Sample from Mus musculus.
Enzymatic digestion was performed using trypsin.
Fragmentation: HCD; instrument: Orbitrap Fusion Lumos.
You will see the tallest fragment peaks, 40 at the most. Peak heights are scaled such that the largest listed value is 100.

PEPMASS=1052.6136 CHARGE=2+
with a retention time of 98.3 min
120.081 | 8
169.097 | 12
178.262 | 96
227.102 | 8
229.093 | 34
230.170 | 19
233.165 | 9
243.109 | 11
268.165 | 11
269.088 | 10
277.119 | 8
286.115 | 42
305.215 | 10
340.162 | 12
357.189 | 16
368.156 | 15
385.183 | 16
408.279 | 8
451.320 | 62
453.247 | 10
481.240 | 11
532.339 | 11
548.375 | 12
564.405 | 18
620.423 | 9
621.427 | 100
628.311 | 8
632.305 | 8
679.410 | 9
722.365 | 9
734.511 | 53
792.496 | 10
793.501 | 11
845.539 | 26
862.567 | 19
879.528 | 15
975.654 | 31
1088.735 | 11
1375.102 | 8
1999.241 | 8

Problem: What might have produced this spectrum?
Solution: NNGVLFENQLLQIGLK(+304.21) [99%]

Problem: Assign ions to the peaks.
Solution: 451.320: y1, 564.405: y2, 621.427: y3, 734.511: y4, 862.567: y5, 975.654: y6, 1088.735: y7, 229.093: b2, 286.115: b3, 385.183: b4, 845.539: y5-NH3, 269.088: b3-NH3, 368.156: b4-NH3, 481.240: b5-NH3, 628.311: b6-NH3, 357.189: a4, 243.109: NQ internal, 277.119: FE internal, 120.081: imm. F, 305.215: whole tag

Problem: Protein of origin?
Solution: AP-2 complex subunit alpha-2 (Ap2a2, P17427), residues 712 to 727.